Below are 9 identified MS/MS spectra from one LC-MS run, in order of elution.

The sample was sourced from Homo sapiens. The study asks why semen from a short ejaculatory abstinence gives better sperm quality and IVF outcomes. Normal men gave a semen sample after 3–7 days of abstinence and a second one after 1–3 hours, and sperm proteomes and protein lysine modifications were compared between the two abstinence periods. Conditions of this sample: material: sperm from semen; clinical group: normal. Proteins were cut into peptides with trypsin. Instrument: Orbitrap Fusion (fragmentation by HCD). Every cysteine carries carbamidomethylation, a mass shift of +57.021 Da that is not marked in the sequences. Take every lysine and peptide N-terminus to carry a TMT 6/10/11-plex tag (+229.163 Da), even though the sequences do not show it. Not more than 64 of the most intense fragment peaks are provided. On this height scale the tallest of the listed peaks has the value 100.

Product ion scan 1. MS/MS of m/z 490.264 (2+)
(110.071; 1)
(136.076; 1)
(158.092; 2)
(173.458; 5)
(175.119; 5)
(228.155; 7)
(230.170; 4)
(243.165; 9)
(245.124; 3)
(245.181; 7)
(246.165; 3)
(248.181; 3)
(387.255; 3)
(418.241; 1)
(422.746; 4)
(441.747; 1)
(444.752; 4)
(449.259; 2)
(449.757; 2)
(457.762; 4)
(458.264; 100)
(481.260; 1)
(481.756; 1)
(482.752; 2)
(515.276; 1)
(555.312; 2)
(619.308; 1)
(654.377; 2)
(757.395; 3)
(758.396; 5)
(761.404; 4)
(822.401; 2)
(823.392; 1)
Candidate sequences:
1. ANM(ox)GVSR	fairly confident, 90%
PTMs: oxidation on M3
Monoisotopic mass: 978.5120 Da
Explained intensity: 63%
Bond coverage: 3 of 6
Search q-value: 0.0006
Species: Homo sapiens
Interpreted peaks:
(110.071; 1) (unassigned)
(136.076; 1) (unassigned)
(158.092; 2) (y1-NH3)
(173.458; 5) (unassigned)
(175.119; 5) (y1)
(228.155; 7) (unassigned)
(230.170; 4) (tag ion)
(243.165; 9) (unassigned)
(245.124; 3) (y2-NH3)
(245.181; 7) (unassigned)
(246.165; 3) (unassigned)
(248.181; 3) (unassigned)
(387.255; 3) (a2)
(418.241; 1) (y4)
(422.746; 4) (unassigned)
(441.747; 1) (unassigned)
(444.752; 4) (unassigned)
(449.259; 2) (unassigned)
(449.757; 2) (unassigned)
(457.762; 4) (unassigned)
(458.264; 100) (parent-CH4SO(2+))
(481.260; 1) (parent-H2O(2+))
(481.756; 1) (parent-NH3(2+))
(482.752; 2) (unassigned)
(515.276; 1) (unassigned)
(555.312; 2) (b4-CH4SO)
(619.308; 1) (b4)
(654.377; 2) (b5-CH4SO)
(757.395; 3) (unassigned)
(758.396; 5) (unassigned)
(761.404; 4) (unassigned)
(822.401; 2) (unassigned)
(823.392; 1) (unassigned)

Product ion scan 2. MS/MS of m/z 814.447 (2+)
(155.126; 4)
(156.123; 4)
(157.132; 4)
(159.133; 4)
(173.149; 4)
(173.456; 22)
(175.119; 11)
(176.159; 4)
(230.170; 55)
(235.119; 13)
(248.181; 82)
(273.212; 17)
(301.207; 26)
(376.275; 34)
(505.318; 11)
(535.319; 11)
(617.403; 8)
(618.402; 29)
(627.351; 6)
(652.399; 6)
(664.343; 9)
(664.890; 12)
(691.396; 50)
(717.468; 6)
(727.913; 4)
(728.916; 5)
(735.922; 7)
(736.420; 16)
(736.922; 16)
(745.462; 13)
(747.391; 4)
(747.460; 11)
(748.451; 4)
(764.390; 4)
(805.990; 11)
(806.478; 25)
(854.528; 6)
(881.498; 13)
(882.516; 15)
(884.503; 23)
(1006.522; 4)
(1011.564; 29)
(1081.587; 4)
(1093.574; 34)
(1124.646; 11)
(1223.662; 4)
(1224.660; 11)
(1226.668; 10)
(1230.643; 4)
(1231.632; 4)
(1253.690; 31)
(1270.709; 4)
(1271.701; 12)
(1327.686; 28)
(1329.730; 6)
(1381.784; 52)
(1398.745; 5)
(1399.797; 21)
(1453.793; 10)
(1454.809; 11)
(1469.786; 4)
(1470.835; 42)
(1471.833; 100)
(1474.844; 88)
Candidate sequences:
1. APHPDQVQTLHR	fairly confident, 90%
PTMs: only the fixed ones
Monoisotopic mass: 1626.8793 Da
Explained intensity: 20%
Bond coverage: 5 of 11
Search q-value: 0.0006
Species: Homo sapiens
Interpreted peaks:
(155.126; 4) (unassigned)
(156.123; 4) (unassigned)
(157.132; 4) (unassigned)
(159.133; 4) (unassigned)
(173.149; 4) (unassigned)
(173.456; 22) (unassigned)
(175.119; 11) (y1)
(176.159; 4) (unassigned)
(230.170; 55) (tag ion)
(235.119; 13) (unassigned)
(248.181; 82) (unassigned)
(273.212; 17) (a1)
(301.207; 26) (b1)
(376.275; 34) (unassigned)
(505.318; 11) (unassigned)
(535.319; 11) (b3)
(617.403; 8) (unassigned)
(618.402; 29) (unassigned)
(627.351; 6) (unassigned)
(652.399; 6) (unassigned)
(664.343; 9) (y11(2+))
(664.890; 12) (unassigned)
(691.396; 50) (unassigned)
(717.468; 6) (unassigned)
(727.913; 4) (unassigned)
(728.916; 5) (unassigned)
(735.922; 7) (unassigned)
(736.420; 16) (unassigned)
(736.922; 16) (unassigned)
(745.462; 13) (unassigned)
(747.391; 4) (b5)
(747.460; 11) (unassigned)
(748.451; 4) (unassigned)
(764.390; 4) (unassigned)
(805.990; 11) (unassigned)
(806.478; 25) (unassigned)
(854.528; 6) (unassigned)
(881.498; 13) (y7)
(882.516; 15) (unassigned)
(884.503; 23) (unassigned)
(1006.522; 4) (unassigned)
(1011.564; 29) (unassigned)
(1081.587; 4) (unassigned)
(1093.574; 34) (y9)
(1124.646; 11) (unassigned)
(1223.662; 4) (unassigned)
(1224.660; 11) (unassigned)
(1226.668; 10) (unassigned)
(1230.643; 4) (y10)
(1231.632; 4) (unassigned)
(1253.690; 31) (unassigned)
(1270.709; 4) (unassigned)
(1271.701; 12) (unassigned)
(1327.686; 28) (y11)
(1329.730; 6) (unassigned)
(1381.784; 52) (unassigned)
(1398.745; 5) (unassigned)
(1399.797; 21) (unassigned)
(1453.793; 10) (b11)
(1454.809; 11) (unassigned)
(1469.786; 4) (unassigned)
(1470.835; 42) (unassigned)
(1471.833; 100) (unassigned)
(1474.844; 88) (unassigned)

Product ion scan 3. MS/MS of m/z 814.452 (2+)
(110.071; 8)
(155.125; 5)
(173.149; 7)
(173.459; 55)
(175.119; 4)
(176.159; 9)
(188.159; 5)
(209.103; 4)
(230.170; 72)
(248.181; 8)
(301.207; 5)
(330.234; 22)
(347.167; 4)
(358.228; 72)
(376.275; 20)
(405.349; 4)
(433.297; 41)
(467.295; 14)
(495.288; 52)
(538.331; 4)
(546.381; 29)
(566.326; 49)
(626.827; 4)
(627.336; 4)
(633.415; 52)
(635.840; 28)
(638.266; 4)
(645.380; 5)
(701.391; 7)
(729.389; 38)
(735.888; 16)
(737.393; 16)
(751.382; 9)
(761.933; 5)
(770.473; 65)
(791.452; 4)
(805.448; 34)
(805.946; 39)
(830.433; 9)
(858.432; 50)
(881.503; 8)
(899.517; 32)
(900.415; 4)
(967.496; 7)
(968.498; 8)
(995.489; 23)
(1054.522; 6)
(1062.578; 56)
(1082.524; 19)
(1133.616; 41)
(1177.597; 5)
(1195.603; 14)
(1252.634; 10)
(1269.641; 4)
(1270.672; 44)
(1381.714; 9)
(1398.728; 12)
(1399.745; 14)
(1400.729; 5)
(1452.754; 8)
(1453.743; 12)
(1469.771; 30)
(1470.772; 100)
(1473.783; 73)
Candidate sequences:
1. QHAYEHSLGK	confident, 99%
PTMs: only the fixed ones
Monoisotopic mass: 1626.8884 Da
Explained intensity: 69%
Bond coverage: 9 of 9
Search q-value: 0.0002
Species: Homo sapiens
Interpreted peaks:
(110.071; 8) (imm. H)
(155.125; 5) (unassigned)
(173.149; 7) (unassigned)
(173.459; 55) (unassigned)
(175.119; 4) (unassigned)
(176.159; 9) (unassigned)
(188.159; 5) (unassigned)
(209.103; 4) (int. HA)
(230.170; 72) (tag ion)
(248.181; 8) (unassigned)
(301.207; 5) (unassigned)
(330.234; 22) (a1)
(347.167; 4) (unassigned)
(358.228; 72) (b1)
(376.275; 20) (y1)
(405.349; 4) (unassigned)
(433.297; 41) (y2)
(467.295; 14) (a2)
(495.288; 52) (b2)
(538.331; 4) (a3)
(546.381; 29) (y3)
(566.326; 49) (b3)
(626.827; 4) (unassigned)
(627.336; 4) (unassigned)
(633.415; 52) (y4)
(635.840; 28) (y9(2+))
(638.266; 4) (unassigned)
(645.380; 5) (unassigned)
(701.391; 7) (a4)
(729.389; 38) (b4)
(735.888; 16) (unassigned)
(737.393; 16) (unassigned)
(751.382; 9) (unassigned)
(761.933; 5) (unassigned)
(770.473; 65) (y5)
(791.452; 4) (unassigned)
(805.448; 34) (parent-H2O(2+))
(805.946; 39) (parent-NH3(2+))
(830.433; 9) (a5)
(858.432; 50) (b5)
(881.503; 8) (y6-H2O)
(899.517; 32) (y6)
(900.415; 4) (unassigned)
(967.496; 7) (a6)
(968.498; 8) (a6 M+1)
(995.489; 23) (b6)
(1054.522; 6) (a7)
(1062.578; 56) (y7)
(1082.524; 19) (b7)
(1133.616; 41) (y8)
(1177.597; 5) (b8-H2O)
(1195.603; 14) (b8)
(1252.634; 10) (b9)
(1269.641; 4) (unassigned)
(1270.672; 44) (y9)
(1381.714; 9) (unassigned)
(1398.728; 12) (unassigned)
(1399.745; 14) (unassigned)
(1400.729; 5) (unassigned)
(1452.754; 8) (unassigned)
(1453.743; 12) (unassigned)
(1469.771; 30) (unassigned)
(1470.772; 100) (unassigned)
(1473.783; 73) (unassigned)

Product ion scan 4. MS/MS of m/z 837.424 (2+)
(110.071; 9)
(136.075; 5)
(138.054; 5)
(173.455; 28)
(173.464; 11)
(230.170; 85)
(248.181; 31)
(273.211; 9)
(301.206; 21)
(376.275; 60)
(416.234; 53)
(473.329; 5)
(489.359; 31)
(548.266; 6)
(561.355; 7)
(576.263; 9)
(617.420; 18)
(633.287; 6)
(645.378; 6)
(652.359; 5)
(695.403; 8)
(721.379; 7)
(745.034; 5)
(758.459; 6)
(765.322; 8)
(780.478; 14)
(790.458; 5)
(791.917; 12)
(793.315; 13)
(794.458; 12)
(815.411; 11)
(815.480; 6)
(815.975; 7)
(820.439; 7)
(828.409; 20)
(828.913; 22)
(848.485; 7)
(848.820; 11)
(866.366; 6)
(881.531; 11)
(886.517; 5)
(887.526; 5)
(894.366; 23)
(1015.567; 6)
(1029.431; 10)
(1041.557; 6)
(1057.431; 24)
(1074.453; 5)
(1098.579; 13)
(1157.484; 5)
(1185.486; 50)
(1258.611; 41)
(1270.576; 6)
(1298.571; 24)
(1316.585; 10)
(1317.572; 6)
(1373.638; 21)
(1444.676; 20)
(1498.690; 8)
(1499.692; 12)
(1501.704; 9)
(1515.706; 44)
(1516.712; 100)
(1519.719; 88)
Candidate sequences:
1. ADCGCTYQLK	confident, 99%
PTMs: only the fixed ones
Monoisotopic mass: 1672.8319 Da
Explained intensity: 54%
Bond coverage: 9 of 9
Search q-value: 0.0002
Species: Homo sapiens
Interpreted peaks:
(110.071; 9) (unassigned)
(136.075; 5) (imm. Y)
(138.054; 5) (unassigned)
(173.455; 28) (unassigned)
(173.464; 11) (unassigned)
(230.170; 85) (tag ion)
(248.181; 31) (unassigned)
(273.211; 9) (a1)
(301.206; 21) (b1)
(376.275; 60) (y1)
(416.234; 53) (b2)
(473.329; 5) (unassigned)
(489.359; 31) (y2)
(548.266; 6) (a3)
(561.355; 7) (unassigned)
(576.263; 9) (b3)
(617.420; 18) (y3)
(633.287; 6) (b4)
(645.378; 6) (unassigned)
(652.359; 5) (unassigned)
(695.403; 8) (unassigned)
(721.379; 7) (unassigned)
(745.034; 5) (unassigned)
(758.459; 6) (unassigned)
(765.322; 8) (a5)
(780.478; 14) (y4)
(790.458; 5) (unassigned)
(791.917; 12) (unassigned)
(793.315; 13) (b5)
(794.458; 12) (unassigned)
(815.411; 11) (unassigned)
(815.480; 6) (unassigned)
(815.975; 7) (unassigned)
(820.439; 7) (unassigned)
(828.409; 20) (parent-H2O(2+))
(828.913; 22) (parent-NH3(2+))
(848.485; 7) (unassigned)
(848.820; 11) (unassigned)
(866.366; 6) (a6)
(881.531; 11) (y5)
(886.517; 5) (unassigned)
(887.526; 5) (unassigned)
(894.366; 23) (b6)
(1015.567; 6) (unassigned)
(1029.431; 10) (a7)
(1041.557; 6) (y6)
(1057.431; 24) (b7)
(1074.453; 5) (unassigned)
(1098.579; 13) (y7)
(1157.484; 5) (a8)
(1185.486; 50) (b8)
(1258.611; 41) (y8)
(1270.576; 6) (a9)
(1298.571; 24) (b9)
(1316.585; 10) (unassigned)
(1317.572; 6) (unassigned)
(1373.638; 21) (y9)
(1444.676; 20) (unassigned)
(1498.690; 8) (unassigned)
(1499.692; 12) (unassigned)
(1501.704; 9) (unassigned)
(1515.706; 44) (unassigned)
(1516.712; 100) (unassigned)
(1519.719; 88) (unassigned)

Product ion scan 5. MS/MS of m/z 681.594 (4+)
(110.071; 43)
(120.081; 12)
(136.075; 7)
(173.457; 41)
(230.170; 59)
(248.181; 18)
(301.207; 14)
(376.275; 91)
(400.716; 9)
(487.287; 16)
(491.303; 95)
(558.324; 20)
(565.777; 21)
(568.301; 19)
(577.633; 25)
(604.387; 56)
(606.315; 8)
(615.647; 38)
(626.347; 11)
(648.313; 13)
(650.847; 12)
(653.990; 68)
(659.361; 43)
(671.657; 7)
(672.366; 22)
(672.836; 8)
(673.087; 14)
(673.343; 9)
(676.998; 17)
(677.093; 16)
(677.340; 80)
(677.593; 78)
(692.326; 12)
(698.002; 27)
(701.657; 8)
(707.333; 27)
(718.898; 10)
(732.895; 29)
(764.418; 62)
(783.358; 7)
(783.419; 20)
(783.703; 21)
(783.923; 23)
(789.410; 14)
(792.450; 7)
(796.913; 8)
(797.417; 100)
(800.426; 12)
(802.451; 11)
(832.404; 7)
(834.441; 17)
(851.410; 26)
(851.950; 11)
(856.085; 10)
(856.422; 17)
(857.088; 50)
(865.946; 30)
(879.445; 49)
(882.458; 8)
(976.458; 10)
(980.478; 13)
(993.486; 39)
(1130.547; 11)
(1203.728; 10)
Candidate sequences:
1. AWANQCKFEHNDCLDK	confident, 99%
PTMs: only the fixed ones
Monoisotopic mass: 2722.3564 Da
Explained intensity: 71%
Bond coverage: 15 of 15
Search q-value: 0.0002
Species: Homo sapiens
Interpreted peaks:
(110.071; 43) (imm. H)
(120.081; 12) (imm. F)
(136.075; 7) (unassigned)
(173.457; 41) (unassigned)
(230.170; 59) (tag ion)
(248.181; 18) (unassigned)
(301.207; 14) (b1)
(376.275; 91) (y1)
(400.716; 9) (unassigned)
(487.287; 16) (b2)
(491.303; 95) (y2)
(558.324; 20) (b3)
(565.777; 21) (y7(2+))
(568.301; 19) (unassigned)
(577.633; 25) (b10(3+))
(604.387; 56) (y3)
(606.315; 8) (unassigned)
(615.647; 38) (b11(3+))
(626.347; 11) (unassigned)
(648.313; 13) (unassigned)
(650.847; 12) (b7-NH3(2+))
(653.990; 68) (b12(3+))
(659.361; 43) (b7(2+))
(671.657; 7) (unassigned)
(672.366; 22) (b4)
(672.836; 8) (unassigned)
(673.087; 14) (unassigned)
(673.343; 9) (unassigned)
(676.998; 17) (unassigned)
(677.093; 16) (parent-H2O(4+))
(677.340; 80) (parent-NH3(4+))
(677.593; 78) (parent-NH3(4+) M+1)
(692.326; 12) (unassigned)
(698.002; 27) (unassigned)
(701.657; 8) (unassigned)
(707.333; 27) (b13(3+))
(718.898; 10) (unassigned)
(732.895; 29) (b8(2+))
(764.418; 62) (y4)
(783.358; 7) (unassigned)
(783.419; 20) (unassigned)
(783.703; 21) (unassigned)
(783.923; 23) (unassigned)
(789.410; 14) (unassigned)
(792.450; 7) (unassigned)
(796.913; 8) (unassigned)
(797.417; 100) (b9(2+))
(800.426; 12) (b5)
(802.451; 11) (unassigned)
(832.404; 7) (unassigned)
(834.441; 17) (unassigned)
(851.410; 26) (unassigned)
(851.950; 11) (unassigned)
(856.085; 10) (unassigned)
(856.422; 17) (unassigned)
(857.088; 50) (unassigned)
(865.946; 30) (b10(2+))
(879.445; 49) (y5)
(882.458; 8) (y10(2+))
(976.458; 10) (y6-NH3)
(980.478; 13) (b12(2+))
(993.486; 39) (y6)
(1130.547; 11) (y7)
(1203.728; 10) (unassigned)

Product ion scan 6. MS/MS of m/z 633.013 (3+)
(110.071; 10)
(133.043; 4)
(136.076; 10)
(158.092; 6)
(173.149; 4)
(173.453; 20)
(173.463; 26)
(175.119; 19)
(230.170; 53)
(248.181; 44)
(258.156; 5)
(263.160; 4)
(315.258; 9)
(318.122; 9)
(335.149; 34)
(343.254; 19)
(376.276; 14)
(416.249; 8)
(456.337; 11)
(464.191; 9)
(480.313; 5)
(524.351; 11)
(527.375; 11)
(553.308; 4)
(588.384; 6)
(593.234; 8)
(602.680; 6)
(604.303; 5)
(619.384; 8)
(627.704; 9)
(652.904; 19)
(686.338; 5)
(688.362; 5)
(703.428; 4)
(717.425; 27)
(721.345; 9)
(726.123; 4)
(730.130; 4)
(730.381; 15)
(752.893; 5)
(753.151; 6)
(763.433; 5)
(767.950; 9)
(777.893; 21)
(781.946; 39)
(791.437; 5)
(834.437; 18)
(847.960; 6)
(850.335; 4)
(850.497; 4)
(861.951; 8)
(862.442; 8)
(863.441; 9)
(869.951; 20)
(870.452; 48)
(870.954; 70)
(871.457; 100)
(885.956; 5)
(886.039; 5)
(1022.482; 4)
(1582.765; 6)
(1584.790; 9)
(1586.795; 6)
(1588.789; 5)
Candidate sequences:
1. LLAYKQEEECR	confident, 99%
PTMs: only the fixed ones
Monoisotopic mass: 1896.0181 Da
Explained intensity: 38%
Bond coverage: 10 of 10
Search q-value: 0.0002
Species: Homo sapiens
Interpreted peaks:
(110.071; 10) (unassigned)
(133.043; 4) (imm. C(cam))
(136.076; 10) (imm. Y)
(158.092; 6) (y1-NH3)
(173.149; 4) (unassigned)
(173.453; 20) (unassigned)
(173.463; 26) (unassigned)
(175.119; 19) (y1)
(230.170; 53) (tag ion)
(248.181; 44) (unassigned)
(258.156; 5) (unassigned)
(263.160; 4) (unassigned)
(315.258; 9) (a1)
(318.122; 9) (y2-NH3)
(335.149; 34) (y2)
(343.254; 19) (b1)
(376.276; 14) (unassigned)
(416.249; 8) (unassigned)
(456.337; 11) (b2)
(464.191; 9) (y3)
(480.313; 5) (unassigned)
(524.351; 11) (b5(2+))
(527.375; 11) (b3)
(553.308; 4) (unassigned)
(588.384; 6) (b6(2+))
(593.234; 8) (y4)
(602.680; 6) (unassigned)
(604.303; 5) (y7(2+))
(619.384; 8) (unassigned)
(627.704; 9) (unassigned)
(652.904; 19) (b7(2+))
(686.338; 5) (unassigned)
(688.362; 5) (unassigned)
(703.428; 4) (unassigned)
(717.425; 27) (b8(2+))
(721.345; 9) (y9(2+))
(726.123; 4) (unassigned)
(730.130; 4) (unassigned)
(730.381; 15) (unassigned)
(752.893; 5) (unassigned)
(753.151; 6) (unassigned)
(763.433; 5) (unassigned)
(767.950; 9) (unassigned)
(777.893; 21) (y10(2+))
(781.946; 39) (b9(2+))
(791.437; 5) (unassigned)
(834.437; 18) (unassigned)
(847.960; 6) (unassigned)
(850.335; 4) (y6)
(850.497; 4) (unassigned)
(861.951; 8) (unassigned)
(862.442; 8) (unassigned)
(863.441; 9) (unassigned)
(869.951; 20) (unassigned)
(870.452; 48) (unassigned)
(870.954; 70) (unassigned)
(871.457; 100) (unassigned)
(885.956; 5) (unassigned)
(886.039; 5) (unassigned)
(1022.482; 4) (unassigned)
(1582.765; 6) (unassigned)
(1584.790; 9) (unassigned)
(1586.795; 6) (unassigned)
(1588.789; 5) (unassigned)

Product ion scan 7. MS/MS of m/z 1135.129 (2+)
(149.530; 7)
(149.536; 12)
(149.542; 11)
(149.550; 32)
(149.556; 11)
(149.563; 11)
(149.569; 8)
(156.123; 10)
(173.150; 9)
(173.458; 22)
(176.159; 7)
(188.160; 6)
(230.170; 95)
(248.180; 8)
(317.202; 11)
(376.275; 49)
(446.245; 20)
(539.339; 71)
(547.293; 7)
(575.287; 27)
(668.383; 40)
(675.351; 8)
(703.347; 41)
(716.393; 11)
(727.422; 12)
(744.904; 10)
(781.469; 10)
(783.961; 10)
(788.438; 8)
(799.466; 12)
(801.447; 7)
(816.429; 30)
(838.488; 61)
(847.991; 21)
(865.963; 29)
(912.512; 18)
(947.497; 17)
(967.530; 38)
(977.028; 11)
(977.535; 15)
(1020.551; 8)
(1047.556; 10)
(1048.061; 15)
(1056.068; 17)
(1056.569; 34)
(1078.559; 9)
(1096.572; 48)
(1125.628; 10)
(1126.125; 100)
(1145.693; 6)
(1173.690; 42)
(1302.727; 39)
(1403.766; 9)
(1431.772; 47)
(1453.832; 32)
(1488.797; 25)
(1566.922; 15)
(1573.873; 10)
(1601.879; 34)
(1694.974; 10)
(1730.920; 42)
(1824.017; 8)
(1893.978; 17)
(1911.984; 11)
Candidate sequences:
1. SEEQLKEEGIEYK	confident, 99%
PTMs: only the fixed ones
Monoisotopic mass: 2268.2458 Da
Explained intensity: 80%
Bond coverage: 12 of 12
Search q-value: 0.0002
Species: Homo sapiens
Interpreted peaks:
(149.530; 7) (unassigned)
(149.536; 12) (unassigned)
(149.542; 11) (unassigned)
(149.550; 32) (unassigned)
(149.556; 11) (unassigned)
(149.563; 11) (unassigned)
(149.569; 8) (unassigned)
(156.123; 10) (unassigned)
(173.150; 9) (unassigned)
(173.458; 22) (unassigned)
(176.159; 7) (unassigned)
(188.160; 6) (unassigned)
(230.170; 95) (tag ion)
(248.180; 8) (unassigned)
(317.202; 11) (b1)
(376.275; 49) (y1)
(446.245; 20) (b2)
(539.339; 71) (y2)
(547.293; 7) (a3)
(575.287; 27) (b3)
(668.383; 40) (y3)
(675.351; 8) (a4)
(703.347; 41) (b4)
(716.393; 11) (b8(2+))
(727.422; 12) (y8(2+))
(744.904; 10) (b9(2+))
(781.469; 10) (y4)
(783.961; 10) (y9(2+))
(788.438; 8) (a5)
(799.466; 12) (unassigned)
(801.447; 7) (b10(2+))
(816.429; 30) (b5)
(838.488; 61) (y5)
(847.991; 21) (y10(2+))
(865.963; 29) (b11(2+))
(912.512; 18) (y11(2+))
(947.497; 17) (b12(2+))
(967.530; 38) (y6)
(977.028; 11) (y12(2+))
(977.535; 15) (y12(2+) M+1)
(1020.551; 8) (unassigned)
(1047.556; 10) (unassigned)
(1048.061; 15) (unassigned)
(1056.068; 17) (unassigned)
(1056.569; 34) (unassigned)
(1078.559; 9) (y7-H2O)
(1096.572; 48) (y7)
(1125.628; 10) (unassigned)
(1126.125; 100) (parent-H2O(2+))
(1145.693; 6) (a6)
(1173.690; 42) (b6)
(1302.727; 39) (b7)
(1403.766; 9) (unassigned)
(1431.772; 47) (b8)
(1453.832; 32) (y8)
(1488.797; 25) (b9)
(1566.922; 15) (y9)
(1573.873; 10) (unassigned)
(1601.879; 34) (b10)
(1694.974; 10) (y10)
(1730.920; 42) (b11)
(1824.017; 8) (y11)
(1893.978; 17) (b12)
(1911.984; 11) (unassigned)

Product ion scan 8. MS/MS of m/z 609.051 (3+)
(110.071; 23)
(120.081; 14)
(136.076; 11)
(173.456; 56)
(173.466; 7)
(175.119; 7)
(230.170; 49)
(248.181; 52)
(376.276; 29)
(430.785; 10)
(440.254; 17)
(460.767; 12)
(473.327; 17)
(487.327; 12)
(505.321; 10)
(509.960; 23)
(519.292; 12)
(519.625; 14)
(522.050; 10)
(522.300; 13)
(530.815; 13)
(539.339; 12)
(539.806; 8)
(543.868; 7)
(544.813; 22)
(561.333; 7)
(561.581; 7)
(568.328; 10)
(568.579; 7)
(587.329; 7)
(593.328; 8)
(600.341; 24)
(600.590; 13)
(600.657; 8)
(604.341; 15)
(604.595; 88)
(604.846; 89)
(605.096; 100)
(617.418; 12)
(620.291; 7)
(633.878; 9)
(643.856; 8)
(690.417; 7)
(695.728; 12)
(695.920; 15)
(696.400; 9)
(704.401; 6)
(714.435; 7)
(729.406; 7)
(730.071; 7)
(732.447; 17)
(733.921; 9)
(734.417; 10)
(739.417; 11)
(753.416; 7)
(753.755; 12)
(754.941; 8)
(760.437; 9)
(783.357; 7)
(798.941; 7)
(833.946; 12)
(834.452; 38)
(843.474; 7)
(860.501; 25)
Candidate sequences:
1. KTTAIIAEYK	fairly confident, 90%
PTMs: only the fixed ones
Monoisotopic mass: 1824.1329 Da
Explained intensity: 13%
Bond coverage: 5 of 9
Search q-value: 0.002
Species: Homo sapiens
Interpreted peaks:
(110.071; 23) (unassigned)
(120.081; 14) (unassigned)
(136.076; 11) (imm. Y)
(173.456; 56) (unassigned)
(173.466; 7) (unassigned)
(175.119; 7) (unassigned)
(230.170; 49) (tag ion)
(248.181; 52) (unassigned)
(376.276; 29) (y1)
(430.785; 10) (b4(2+))
(440.254; 17) (unassigned)
(460.767; 12) (unassigned)
(473.327; 17) (unassigned)
(487.327; 12) (b5(2+))
(505.321; 10) (unassigned)
(509.960; 23) (unassigned)
(519.292; 12) (unassigned)
(519.625; 14) (unassigned)
(522.050; 10) (unassigned)
(522.300; 13) (unassigned)
(530.815; 13) (unassigned)
(539.339; 12) (y2)
(539.806; 8) (unassigned)
(543.868; 7) (b6(2+))
(544.813; 22) (unassigned)
(561.333; 7) (unassigned)
(561.581; 7) (unassigned)
(568.328; 10) (unassigned)
(568.579; 7) (unassigned)
(587.329; 7) (unassigned)
(593.328; 8) (unassigned)
(600.341; 24) (unassigned)
(600.590; 13) (unassigned)
(600.657; 8) (unassigned)
(604.341; 15) (unassigned)
(604.595; 88) (unassigned)
(604.846; 89) (unassigned)
(605.096; 100) (unassigned)
(617.418; 12) (unassigned)
(620.291; 7) (unassigned)
(633.878; 9) (unassigned)
(643.856; 8) (unassigned)
(690.417; 7) (unassigned)
(695.728; 12) (unassigned)
(695.920; 15) (unassigned)
(696.400; 9) (unassigned)
(704.401; 6) (unassigned)
(714.435; 7) (unassigned)
(729.406; 7) (unassigned)
(730.071; 7) (unassigned)
(732.447; 17) (unassigned)
(733.921; 9) (unassigned)
(734.417; 10) (unassigned)
(739.417; 11) (y4)
(753.416; 7) (unassigned)
(753.755; 12) (unassigned)
(754.941; 8) (unassigned)
(760.437; 9) (unassigned)
(783.357; 7) (unassigned)
(798.941; 7) (unassigned)
(833.946; 12) (unassigned)
(834.452; 38) (unassigned)
(843.474; 7) (unassigned)
(860.501; 25) (unassigned)

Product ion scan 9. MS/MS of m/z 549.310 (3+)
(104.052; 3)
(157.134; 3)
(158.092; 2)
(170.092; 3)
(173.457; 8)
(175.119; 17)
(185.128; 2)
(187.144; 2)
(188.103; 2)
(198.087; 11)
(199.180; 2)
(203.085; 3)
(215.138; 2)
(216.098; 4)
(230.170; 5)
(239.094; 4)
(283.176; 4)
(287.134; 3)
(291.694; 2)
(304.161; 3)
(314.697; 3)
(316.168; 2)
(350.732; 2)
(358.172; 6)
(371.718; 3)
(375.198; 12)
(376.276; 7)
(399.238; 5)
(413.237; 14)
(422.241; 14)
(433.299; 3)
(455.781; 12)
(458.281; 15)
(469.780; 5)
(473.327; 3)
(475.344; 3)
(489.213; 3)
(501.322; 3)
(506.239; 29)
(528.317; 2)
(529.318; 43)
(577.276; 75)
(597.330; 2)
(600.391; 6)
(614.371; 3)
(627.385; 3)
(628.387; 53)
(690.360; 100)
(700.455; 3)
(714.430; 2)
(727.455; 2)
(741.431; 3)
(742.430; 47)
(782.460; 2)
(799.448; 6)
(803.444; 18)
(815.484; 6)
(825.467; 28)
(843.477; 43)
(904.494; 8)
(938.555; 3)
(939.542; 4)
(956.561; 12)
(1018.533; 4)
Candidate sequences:
1. LDAVNTLLAMAER	confident, 99%
PTMs: only the fixed ones
Monoisotopic mass: 1644.9072 Da
Explained intensity: 83%
Bond coverage: 11 of 12
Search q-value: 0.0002
Species: Homo sapiens
Interpreted peaks:
(104.052; 3) (imm. M)
(157.134; 3) (int. LA-CO)
(158.092; 2) (y1-NH3)
(170.092; 3) (unassigned)
(173.457; 8) (unassigned)
(175.119; 17) (y1)
(185.128; 2) (int. LA)
(187.144; 2) (int. TL-CO)
(188.103; 2) (y3(2+))
(198.087; 11) (int. NT-H2O)
(199.180; 2) (unassigned)
(203.085; 3) (int. AM)
(215.138; 2) (int. TL)
(216.098; 4) (int. NT)
(230.170; 5) (tag ion)
(239.094; 4) (unassigned)
(283.176; 4) (unassigned)
(287.134; 3) (y2-NH3)
(291.694; 2) (unassigned)
(304.161; 3) (y2)
(314.697; 3) (unassigned)
(316.168; 2) (int. LAM)
(350.732; 2) (unassigned)
(358.172; 6) (y3-NH3)
(371.718; 3) (unassigned)
(375.198; 12) (y3)
(376.276; 7) (unassigned)
(399.238; 5) (unassigned)
(413.237; 14) (unassigned)
(422.241; 14) (unassigned)
(433.299; 3) (unassigned)
(455.781; 12) (unassigned)
(458.281; 15) (b2)
(469.780; 5) (unassigned)
(473.327; 3) (unassigned)
(475.344; 3) (unassigned)
(489.213; 3) (y4-NH3)
(501.322; 3) (a3)
(506.239; 29) (y4)
(528.317; 2) (unassigned)
(529.318; 43) (b3)
(577.276; 75) (y5)
(597.330; 2) (unassigned)
(600.391; 6) (a4)
(614.371; 3) (unassigned)
(627.385; 3) (unassigned)
(628.387; 53) (b4)
(690.360; 100) (y6)
(700.455; 3) (unassigned)
(714.430; 2) (a5)
(727.455; 2) (unassigned)
(741.431; 3) (unassigned)
(742.430; 47) (b5)
(782.460; 2) (unassigned)
(799.448; 6) (unassigned)
(803.444; 18) (y7)
(815.484; 6) (a6)
(825.467; 28) (b6-H2O)
(843.477; 43) (b6)
(904.494; 8) (y8)
(938.555; 3) (b7-H2O)
(939.542; 4) (b7-NH3)
(956.561; 12) (b7)
(1018.533; 4) (y9)